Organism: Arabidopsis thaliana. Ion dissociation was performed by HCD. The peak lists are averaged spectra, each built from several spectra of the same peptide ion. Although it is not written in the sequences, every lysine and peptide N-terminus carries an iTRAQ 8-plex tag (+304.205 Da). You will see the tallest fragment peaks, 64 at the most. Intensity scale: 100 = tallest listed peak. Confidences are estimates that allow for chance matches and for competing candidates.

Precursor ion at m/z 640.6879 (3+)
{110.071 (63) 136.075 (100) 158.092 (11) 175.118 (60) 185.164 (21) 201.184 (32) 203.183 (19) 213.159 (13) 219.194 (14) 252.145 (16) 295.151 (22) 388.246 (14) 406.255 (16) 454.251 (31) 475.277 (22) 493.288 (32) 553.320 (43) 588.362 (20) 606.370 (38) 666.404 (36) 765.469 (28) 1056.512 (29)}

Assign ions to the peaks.
175.12 [y1] | 454.25 [y4] | 553.32 [y5] | 666.40 [y6] | 765.47 [y7] | 406.26 [b1] | 493.29 [b2] | 606.37 [b3] | 1056.51 [b7] | 158.09 [y1-NH3] | 295.15 [y2-NH3] | 475.28 [b2-H2O] | 588.36 [b3-H2O] | 185.16 [internal-VI-CO] | 213.16 [internal-VI] | 110.07 [Imm-H] | 136.08 [Imm-Y]

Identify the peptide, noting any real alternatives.
TSLYGDDVVIVAAHR
Posterior probability: 99%

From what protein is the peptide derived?
3-ketoacyl-CoA thiolase 2, peroxisomal (PED1, Q56WD9), residues 45 to 59.

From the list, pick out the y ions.
y1, y4, y5, y6 and y7.

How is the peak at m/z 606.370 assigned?
Ion: b3. m/z: 606.370. Corresponds to the first 3 residues (TSL), charge 1+.

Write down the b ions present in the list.
b1, b2, b3 and b7.